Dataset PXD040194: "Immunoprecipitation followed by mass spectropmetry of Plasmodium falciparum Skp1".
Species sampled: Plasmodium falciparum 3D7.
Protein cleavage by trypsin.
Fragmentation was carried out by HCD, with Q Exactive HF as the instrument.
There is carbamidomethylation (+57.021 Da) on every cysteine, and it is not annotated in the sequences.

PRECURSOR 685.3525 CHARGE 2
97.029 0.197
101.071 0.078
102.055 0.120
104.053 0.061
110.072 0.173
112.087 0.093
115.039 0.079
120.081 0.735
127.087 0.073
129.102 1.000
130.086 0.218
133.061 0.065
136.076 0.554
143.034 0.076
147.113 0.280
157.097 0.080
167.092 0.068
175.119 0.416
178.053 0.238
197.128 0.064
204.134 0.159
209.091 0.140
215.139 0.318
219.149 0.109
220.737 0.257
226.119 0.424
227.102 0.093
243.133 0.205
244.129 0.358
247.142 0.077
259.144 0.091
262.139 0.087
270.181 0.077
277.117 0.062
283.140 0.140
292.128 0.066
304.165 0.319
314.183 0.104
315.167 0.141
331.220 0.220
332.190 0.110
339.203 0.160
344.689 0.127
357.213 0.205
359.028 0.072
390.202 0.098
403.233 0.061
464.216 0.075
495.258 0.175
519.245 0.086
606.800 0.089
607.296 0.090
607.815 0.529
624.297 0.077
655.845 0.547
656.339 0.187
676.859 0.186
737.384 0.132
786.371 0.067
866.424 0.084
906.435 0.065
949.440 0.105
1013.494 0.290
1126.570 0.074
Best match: DKIFELEYQGK
Match confidence: very strong, 99%
Calculated monoisotopic mass: 1368.6925 Da | Error: -1.5 ppm | Explained intensity: 49% | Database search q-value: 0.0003 | Protein: V-type proton ATPase catalytic subunit A (vapA, Q76NM6) | Protein's organism: Plasmodium falciparum | Precursor neutral mass: 1368.690 Da | Stretches of unproven order: D1-K2
Interpreted peaks: y1-H2O (129.102), immonium F (120.081), immonium Y (136.076), b2-H2O (226.119), b2 (244.129), y8 (1013.494), y1 (147.113), y1-NH3 (130.086), b3 (357.213), y4 (495.258), b3-H2O (339.203), y2 (204.134), y3-NH3 (315.167), y6 (737.384), immonium E (102.055), y3 (332.190), y3-H2O (314.183), internal-IFE (390.202), b2-NH3 (227.102), internal-FELE (519.245), y7 (866.424), immonium Q (101.071), y5 (624.297), y9 (1126.570)